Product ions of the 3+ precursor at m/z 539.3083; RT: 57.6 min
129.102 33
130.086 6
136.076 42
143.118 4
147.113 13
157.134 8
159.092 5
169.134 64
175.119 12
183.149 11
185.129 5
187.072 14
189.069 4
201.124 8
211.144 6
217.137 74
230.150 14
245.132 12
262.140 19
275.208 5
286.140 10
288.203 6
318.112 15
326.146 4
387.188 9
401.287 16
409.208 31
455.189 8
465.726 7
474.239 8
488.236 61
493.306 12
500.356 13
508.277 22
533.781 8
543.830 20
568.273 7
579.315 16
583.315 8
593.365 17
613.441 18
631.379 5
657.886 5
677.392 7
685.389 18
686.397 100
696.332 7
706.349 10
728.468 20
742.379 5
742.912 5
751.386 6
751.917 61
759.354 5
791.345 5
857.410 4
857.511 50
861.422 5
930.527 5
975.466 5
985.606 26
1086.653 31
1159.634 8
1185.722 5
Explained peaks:
175.119 → y1 +R
288.203 → y2 +L
401.287 → y3 +L
500.356 → y4 +V
613.441 → y5 +L
728.468 → y6 +D
857.511 → y7 +E
985.606 → y8 +K
493.306 → y8(2+)
1086.653 → y9 +T
543.830 → y9(2+)
1185.722 → y10 +V
593.365 → y10(2+)
657.886 → y11(2+) +E
686.397 → y12(2+) +G
751.917 → y13(2+) +M
245.132 → b2 +IM
677.392 → y12-H2O(2+)
742.912 → y13-H2O(2+)
742.379 → b7-NH3
217.137 → a2
187.072 → internal GE
189.069 → internal MG
201.124 → internal VT
230.150 → internal TK
286.140 → internal GEV
318.112 → internal MGE
387.188 → internal GEVT
Top candidate: IMGEVTKEDLVLLR
Match probability: 0.99
Other possibilities: none
Calculated monoisotopic mass: 1614.9015 Da | Mass error: +1.0 ppm | Share of listed intensity explained: 55% | Cleavages seen: 13 of 13 | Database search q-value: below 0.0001 | Taxon: Sulfurospirillum multivorans | Neutral mass: 1614.903 Da
Probably mixed in: TSHEIQKIEVMDYAVFDK, 4+, precursor 539.02. Ions: y1 147.113, y2 262.140, b3 326.146, y3 409.208, b4 455.189, y4 508.277, b5 568.273, y5 579.315, b6 696.332, y7 857.410

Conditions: The study covers Sulfurospirillum multivorans and Sulfurospirillum cavolei NBRC 109482. Proteomics of Sulfurospirillum multivorans and Sulfurospirillum cavolei to study fermentative hydrogen production. Cells were grown on pyruvate alone (fermentation) or pyruvate with fumarate as electron acceptor (respiration), and their proteomes were compared to identify the hydrogenase and enzymes involved in fermentation. Cells lysed by bead mill; crude extract run briefly into SDS gel, band excised, reduced, alkylated, trypsin digested, ZipTip desalted; nano-LC C18 90 min gradient, Orbitrap Fusion DDA with HCD. Recorded for this sample: material: cells; extract: crude extract, short SDS gel cleanup. Proteins were subjected to digestion with trypsin. Spectra were acquired by HCD fragmentation; the instrument was Orbitrap Fusion.